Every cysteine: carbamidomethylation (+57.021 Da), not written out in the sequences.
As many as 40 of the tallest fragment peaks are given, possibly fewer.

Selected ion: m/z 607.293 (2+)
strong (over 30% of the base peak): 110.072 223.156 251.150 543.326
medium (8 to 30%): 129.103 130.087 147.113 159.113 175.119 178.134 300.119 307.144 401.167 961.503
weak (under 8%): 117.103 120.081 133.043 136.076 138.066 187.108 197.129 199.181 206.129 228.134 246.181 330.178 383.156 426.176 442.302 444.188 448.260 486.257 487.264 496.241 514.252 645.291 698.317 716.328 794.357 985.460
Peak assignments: 147.11 is y1 +K | 307.14 is y2 +C | 794.36 is b7 | 129.10 is y1-H2O | 130.09 is y1-NH3 | 110.07 is imm(H) | 133.04 is imm(C(cam))
ID: AGLDNHWICK
Confidence: 65%
Close rivals: something unlisted 35%
Neutral mass: 1212.571 Da

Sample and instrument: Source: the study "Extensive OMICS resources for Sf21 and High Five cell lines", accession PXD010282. The study's record names Spodoptera frugiperda and Trichoplusia ni. Sample conditions: strain: Sf21; material: cells; extract: tryptic peptides, high pH reversed-phase prefractionated; method: MaxQuant Andromeda peak list, HCD FTMS. Cleaved with trypsin. Fragment peaks have been charge-reduced to 1+ wherever their charge could be determined.